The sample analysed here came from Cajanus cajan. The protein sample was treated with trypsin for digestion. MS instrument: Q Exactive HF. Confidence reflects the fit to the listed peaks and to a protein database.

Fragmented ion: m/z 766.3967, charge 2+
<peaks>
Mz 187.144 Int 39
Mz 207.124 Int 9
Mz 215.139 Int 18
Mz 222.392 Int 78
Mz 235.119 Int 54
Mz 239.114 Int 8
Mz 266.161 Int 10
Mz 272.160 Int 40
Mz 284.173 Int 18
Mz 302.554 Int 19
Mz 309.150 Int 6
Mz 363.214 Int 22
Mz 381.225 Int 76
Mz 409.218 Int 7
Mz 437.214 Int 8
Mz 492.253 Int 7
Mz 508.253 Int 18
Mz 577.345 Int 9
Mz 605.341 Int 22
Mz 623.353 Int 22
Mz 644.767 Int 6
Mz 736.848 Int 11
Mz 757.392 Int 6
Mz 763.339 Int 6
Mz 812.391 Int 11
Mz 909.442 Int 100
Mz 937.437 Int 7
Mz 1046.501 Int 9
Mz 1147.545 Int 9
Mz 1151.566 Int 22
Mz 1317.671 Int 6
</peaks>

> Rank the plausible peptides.
TLGLTHPSNTEPHK (high)

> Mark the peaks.
187.144 [a2], 207.124 [internal HP-CO], 215.139 [b2], 235.119 [internal HP], 239.114 [internal TH], 266.161 [y2-H2O], 272.160 [b3], 284.173 [y2], 363.214 [y3-H2O], 381.225 [y3], 409.218 [internal GLTH], 492.253 [y4-H2O], 605.341 [b6-H2O], 623.353 [b6], 757.392 [prec-H2O²⁺], 812.391 [y7], 909.442 [y8], 1046.501 [y9], 1147.545 [y10], 1151.566 [b11]

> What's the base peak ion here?
The ion at m/z 909.442 is y8, corresponding to the last 8 residues (PSNTEPHK), charge 1+.

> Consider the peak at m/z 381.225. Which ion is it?
Ion y3 is the peak at m/z 381.225: the last 3 residues (PHK), charge 1+.

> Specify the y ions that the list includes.
y2, y3, y7, y8, y9 and y10.